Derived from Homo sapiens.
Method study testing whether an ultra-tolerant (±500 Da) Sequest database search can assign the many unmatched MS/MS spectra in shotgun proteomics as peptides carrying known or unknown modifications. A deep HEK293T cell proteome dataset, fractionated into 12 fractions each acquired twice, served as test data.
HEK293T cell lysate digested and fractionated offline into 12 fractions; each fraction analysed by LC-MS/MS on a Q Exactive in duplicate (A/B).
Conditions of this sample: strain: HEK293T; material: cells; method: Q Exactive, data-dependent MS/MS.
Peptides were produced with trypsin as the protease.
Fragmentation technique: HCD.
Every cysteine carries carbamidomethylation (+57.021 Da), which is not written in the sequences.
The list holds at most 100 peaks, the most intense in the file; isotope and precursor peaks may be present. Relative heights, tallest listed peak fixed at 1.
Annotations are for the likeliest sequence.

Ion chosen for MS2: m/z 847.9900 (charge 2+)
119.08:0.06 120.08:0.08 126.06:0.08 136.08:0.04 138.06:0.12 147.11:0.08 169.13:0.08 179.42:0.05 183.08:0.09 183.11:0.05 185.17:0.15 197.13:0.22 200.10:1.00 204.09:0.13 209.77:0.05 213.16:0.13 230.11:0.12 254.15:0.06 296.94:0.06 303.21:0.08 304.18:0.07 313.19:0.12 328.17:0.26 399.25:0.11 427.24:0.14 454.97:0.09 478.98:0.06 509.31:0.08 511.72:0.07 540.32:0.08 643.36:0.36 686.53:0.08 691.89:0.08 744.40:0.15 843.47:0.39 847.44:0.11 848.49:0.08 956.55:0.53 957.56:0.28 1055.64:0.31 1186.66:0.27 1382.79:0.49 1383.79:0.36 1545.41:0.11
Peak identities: 147.11 is y1; 303.21 is y2; 643.36 is y5; 744.40 is y6; 843.47 is y7; 956.55 is y8; 1055.64 is y9; 1186.66 is y10; 1382.79 is y12; 691.89 is y12^2; 200.10 is b2; 313.19 is b3; 509.31 is b5; 183.08 is b2-NH3; 169.13 is internal-PV-CO; 185.17 is internal-VI-CO; 197.13 is internal-PV; 213.16 is internal-VI; 328.17 is internal-PVM; 427.24 is internal-PVMV; 540.32 is internal-PVMVI; 957.56 is y8 M+1; 1383.79 is y12 M+1
Plausible peptides:
1. AQLPVMVIVTPQDRK (very high, 99%)
Precursor error: +6.2 ppm
Explained intensity: 77%
Order taken from the database: A1-Q2, P4-V5, P11-D13